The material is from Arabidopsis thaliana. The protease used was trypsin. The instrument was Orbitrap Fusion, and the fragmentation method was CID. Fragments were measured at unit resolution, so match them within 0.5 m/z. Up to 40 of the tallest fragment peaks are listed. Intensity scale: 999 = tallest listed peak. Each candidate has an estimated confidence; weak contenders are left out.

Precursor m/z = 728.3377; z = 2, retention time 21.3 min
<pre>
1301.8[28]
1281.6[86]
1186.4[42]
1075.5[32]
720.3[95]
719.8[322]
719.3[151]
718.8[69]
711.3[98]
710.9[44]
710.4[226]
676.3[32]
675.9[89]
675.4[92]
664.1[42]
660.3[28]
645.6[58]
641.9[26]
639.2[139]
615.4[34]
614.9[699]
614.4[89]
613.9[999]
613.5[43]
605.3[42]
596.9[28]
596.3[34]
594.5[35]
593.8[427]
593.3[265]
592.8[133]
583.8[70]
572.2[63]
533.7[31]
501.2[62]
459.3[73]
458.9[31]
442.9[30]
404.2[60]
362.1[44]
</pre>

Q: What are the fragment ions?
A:
m/z 404.2: y(3)
m/z 613.9: y(10)^2+
m/z 1281.6: b(11)
m/z 675.4: a(6)
m/z 719.3: prec-18^2+

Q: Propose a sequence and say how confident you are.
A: NDGREMYGETKR - 99%

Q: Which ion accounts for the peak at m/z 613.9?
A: The peak at m/z 613.9 is y(10)^2+: the last 10 residues (GREMYGETKR), charge 2+.

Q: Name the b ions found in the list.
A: b11.